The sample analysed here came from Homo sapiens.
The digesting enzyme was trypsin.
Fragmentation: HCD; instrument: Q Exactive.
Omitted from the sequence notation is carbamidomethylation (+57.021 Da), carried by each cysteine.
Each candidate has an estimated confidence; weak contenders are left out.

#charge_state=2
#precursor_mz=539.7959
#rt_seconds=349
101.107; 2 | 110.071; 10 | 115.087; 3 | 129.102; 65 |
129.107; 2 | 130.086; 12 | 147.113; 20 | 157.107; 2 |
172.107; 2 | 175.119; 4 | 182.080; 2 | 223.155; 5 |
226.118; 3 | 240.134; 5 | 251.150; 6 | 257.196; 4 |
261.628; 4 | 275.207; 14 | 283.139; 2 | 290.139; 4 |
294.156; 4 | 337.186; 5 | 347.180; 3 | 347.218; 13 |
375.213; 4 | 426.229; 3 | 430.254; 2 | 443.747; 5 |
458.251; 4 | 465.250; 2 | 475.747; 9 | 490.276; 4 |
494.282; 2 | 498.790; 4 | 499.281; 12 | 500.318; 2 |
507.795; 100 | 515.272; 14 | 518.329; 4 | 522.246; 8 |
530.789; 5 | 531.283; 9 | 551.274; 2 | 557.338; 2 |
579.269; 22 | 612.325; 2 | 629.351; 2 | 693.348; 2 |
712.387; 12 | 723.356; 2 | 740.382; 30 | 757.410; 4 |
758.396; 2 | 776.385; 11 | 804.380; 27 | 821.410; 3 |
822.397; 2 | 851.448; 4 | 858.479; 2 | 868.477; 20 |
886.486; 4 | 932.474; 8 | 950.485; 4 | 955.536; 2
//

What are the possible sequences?
RAFM(ox)GPQKK, high, 99%

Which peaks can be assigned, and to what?
Imm-K 101.107, y1-H2O 129.102, y1-NH3 130.086, y1 147.113, y2-H2O 257.196, b4++ 261.628, y2 275.207, internal-GPQ 283.139, b5++ 290.139, a3 347.218, b3 375.213, y7++ 426.229, b4-CH4SO 458.251, y4 500.318, parent-CH4SO++ 507.795, b5-CH4SO 515.272, b4 522.246, parent-H2O++ 530.789, parent-NH3++ 531.283, a5 551.274, y5 557.338, b5 579.269, b6-CH4SO 612.325, b7-CH4SO 740.382, a7 776.385, b7 804.380, y7 851.448, y8-CH4SO 858.479, b8-CH4SO 868.477, b8 932.474